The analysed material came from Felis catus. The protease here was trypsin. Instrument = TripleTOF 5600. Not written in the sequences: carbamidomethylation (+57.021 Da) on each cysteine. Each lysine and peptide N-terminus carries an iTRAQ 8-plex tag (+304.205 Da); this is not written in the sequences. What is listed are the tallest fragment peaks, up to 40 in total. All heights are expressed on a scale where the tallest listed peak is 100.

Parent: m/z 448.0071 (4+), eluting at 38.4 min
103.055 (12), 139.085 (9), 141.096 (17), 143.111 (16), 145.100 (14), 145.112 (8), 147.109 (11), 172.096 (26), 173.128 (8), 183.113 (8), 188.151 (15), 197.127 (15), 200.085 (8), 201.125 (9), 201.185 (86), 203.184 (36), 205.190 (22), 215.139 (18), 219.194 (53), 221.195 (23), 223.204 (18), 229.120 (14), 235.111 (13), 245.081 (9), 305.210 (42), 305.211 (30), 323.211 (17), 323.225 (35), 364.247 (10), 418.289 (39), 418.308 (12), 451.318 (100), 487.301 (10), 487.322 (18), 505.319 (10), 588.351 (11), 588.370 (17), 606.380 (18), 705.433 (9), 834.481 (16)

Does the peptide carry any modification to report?
No, none to report.

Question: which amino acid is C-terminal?
K, lysine.

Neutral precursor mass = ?
1787.999 Da = 4 × (m/z − 1.00728).

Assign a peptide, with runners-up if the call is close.
1) ISTVELEDFK	0.99

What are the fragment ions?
{"intact tag": 305.21, "b1": 418.29, "y1": 451.32, "b2-H2O": 487.32, "b2": 505.32, "b3-H2O": 588.37, "b3": 606.38, "b4": 705.43, "b5": 834.48}